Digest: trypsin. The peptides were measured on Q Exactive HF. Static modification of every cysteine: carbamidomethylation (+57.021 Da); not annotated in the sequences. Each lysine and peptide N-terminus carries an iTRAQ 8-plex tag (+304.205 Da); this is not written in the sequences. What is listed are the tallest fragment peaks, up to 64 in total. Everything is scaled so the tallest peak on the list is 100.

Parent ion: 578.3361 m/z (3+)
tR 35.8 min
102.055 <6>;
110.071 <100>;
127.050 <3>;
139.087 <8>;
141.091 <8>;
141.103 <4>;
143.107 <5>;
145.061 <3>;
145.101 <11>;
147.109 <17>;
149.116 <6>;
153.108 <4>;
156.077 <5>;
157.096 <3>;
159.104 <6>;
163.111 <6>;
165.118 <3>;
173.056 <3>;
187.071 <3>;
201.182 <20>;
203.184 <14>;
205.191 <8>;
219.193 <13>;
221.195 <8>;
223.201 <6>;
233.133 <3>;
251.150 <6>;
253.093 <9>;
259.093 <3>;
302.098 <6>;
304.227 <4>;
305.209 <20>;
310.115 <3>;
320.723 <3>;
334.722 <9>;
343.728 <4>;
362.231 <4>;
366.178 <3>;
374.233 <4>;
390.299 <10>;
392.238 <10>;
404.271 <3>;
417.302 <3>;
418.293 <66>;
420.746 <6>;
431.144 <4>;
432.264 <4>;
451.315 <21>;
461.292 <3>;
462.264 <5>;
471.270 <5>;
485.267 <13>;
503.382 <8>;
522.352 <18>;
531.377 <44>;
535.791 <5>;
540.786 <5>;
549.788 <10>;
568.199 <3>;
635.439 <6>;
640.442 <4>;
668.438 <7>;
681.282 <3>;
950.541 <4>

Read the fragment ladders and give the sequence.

Neutral precursor mass: 1731.986 Da, from m/z 578.3361 at charge 3+.

y-ion ladder, read starting at the C-terminus, from H2O plus a proton (19.018):
y1 451.315: +432.297 = K(+304.21)
y2 522.352: +71.037 = A
y3 635.439: +113.087 = L/I
y(n) 950.541: +315.102 = possibly E + W
MH+ minus the last y ion: 782.45 = a gap that this step does not resolve

b ions in order from the N-terminus, measured from a proton (1.007):
b1 418.293: +417.286 = L/I with the terminal +304.21
b2 531.377: +113.084 = L/I
b3 668.438: +137.061 = H

Given the precursor mass, the b ion at 668.438 and the y ion at 950.541 break bonds that are 115.02 apart: maybe D

Partial sequence: LLH<gap 115.02><gap 315.102>LAK. Leu and Ile weigh the same, so both are written L.

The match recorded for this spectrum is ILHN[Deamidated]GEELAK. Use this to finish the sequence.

- N[Deamidated]: calculated 115.027, observed 115.02
- GEE: calculated 315.107, observed 315.102
The whole peptide comes to 1731.998 Da, against 1731.986 measured.

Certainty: firm
Explained peaks: 102.055 (imm(E)) | 110.071 (imm(H)) | 145.061 (int(N[Deamidated]G-CO)) | 173.056 (int(N[Deamidated]G)) | 187.071 (int(GE)) | 251.150 (int(LH)) | 253.093 (int(HN[Deamidated])) | 259.093 (int(EE)) | 302.098 (int(N[Deamidated]GE)) | 305.209 (tag ion) | 310.115 (int(HN[Deamidated]G)) | 334.722 (b3^2+) | 366.178 (int(LHN[Deamidated])) | 374.233 (y4-NH3^2+) | 390.299 (a1) | 392.238 (b4^2+) | 418.293 (b1) | 420.746 (b5^2+) | 451.315 (y1) | 485.267 (b6^2+) | 503.382 (a2) | 522.352 (y2) | 531.377 (b2) | 540.786 (b7-H2O^2+) | 549.788 (b7^2+) | 635.439 (y3) | 640.442 (a3) | 668.438 (b3) | 950.541 (y6)